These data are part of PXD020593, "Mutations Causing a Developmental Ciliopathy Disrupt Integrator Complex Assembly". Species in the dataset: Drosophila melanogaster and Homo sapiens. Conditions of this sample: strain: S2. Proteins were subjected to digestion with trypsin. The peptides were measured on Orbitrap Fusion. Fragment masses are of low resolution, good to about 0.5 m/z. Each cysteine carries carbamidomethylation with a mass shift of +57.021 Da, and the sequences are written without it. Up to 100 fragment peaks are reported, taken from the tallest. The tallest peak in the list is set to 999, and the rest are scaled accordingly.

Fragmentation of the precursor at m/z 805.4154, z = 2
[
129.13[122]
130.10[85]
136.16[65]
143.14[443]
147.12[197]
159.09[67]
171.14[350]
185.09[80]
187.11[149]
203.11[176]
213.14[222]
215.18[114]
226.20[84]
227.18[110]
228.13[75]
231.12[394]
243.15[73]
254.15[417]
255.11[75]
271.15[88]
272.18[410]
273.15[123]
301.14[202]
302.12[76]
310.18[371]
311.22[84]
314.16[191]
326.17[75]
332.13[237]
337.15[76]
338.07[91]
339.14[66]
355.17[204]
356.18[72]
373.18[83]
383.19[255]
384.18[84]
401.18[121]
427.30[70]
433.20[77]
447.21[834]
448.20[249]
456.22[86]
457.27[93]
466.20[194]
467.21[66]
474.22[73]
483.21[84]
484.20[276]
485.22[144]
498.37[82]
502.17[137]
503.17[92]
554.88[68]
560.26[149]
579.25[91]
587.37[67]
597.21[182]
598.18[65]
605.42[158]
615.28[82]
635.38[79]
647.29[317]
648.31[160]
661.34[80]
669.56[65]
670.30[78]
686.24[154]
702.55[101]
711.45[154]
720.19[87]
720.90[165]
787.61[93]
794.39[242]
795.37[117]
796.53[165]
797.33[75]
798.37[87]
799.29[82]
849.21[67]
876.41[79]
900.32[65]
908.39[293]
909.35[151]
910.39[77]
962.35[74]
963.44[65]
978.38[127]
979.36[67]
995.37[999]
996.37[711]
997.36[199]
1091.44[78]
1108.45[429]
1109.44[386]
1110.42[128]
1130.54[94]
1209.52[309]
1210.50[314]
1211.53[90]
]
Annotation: 147.12 -> y1, 310.18 -> y2, 447.21 -> y3, 560.26 -> y4, 647.29 -> y5, 794.39 -> y6, 908.39 -> y7, 995.37 -> y8, 498.37 -> y8^2, 1108.45 -> y9, 554.88 -> y9^2, 1209.52 -> y10, 605.42 -> y10^2, 171.14 -> b2, 272.18 -> b3, 401.18 -> b4, 502.17 -> b5, 615.28 -> b6, 963.44 -> b9, 129.13 -> y1-H2O, 1091.44 -> y9-NH3, 254.15 -> b3-H2O, 383.19 -> b4-H2O, 484.20 -> b5-H2O, 597.21 -> b6-H2O, 798.37 -> b8-H2O, 143.14 -> a2, 373.18 -> a4, 474.22 -> a5, 587.37 -> a6, 796.53 -> prec-H2O^2, 136.16 -> immonium Y, 384.18 -> b4-H2O isotope, 448.20 -> y3 isotope, 598.18 -> b6-H2O isotope, 648.31 -> y5 isotope, 795.37 -> y6 isotope, 909.35 -> y7 isotope, 996.37 -> y8 isotope
Best match: GLTETLSNFSIHYK
How sure: confident
Chemical formula: C73H112N18O23
Calculated mass: 1608.8148 Da
Error: +0.9 ppm
Intensity explained: 57%
Bond coverage: 12 of 13
From protein: Eukaryotic translation initiation factor 4G1, isoform B (eIF4G1, A8DZ29)
Protein positions: 1804-1817
Organism: Drosophila melanogaster
Measured neutral mass: 1608.816 Da
Order taken from the database: G1-L2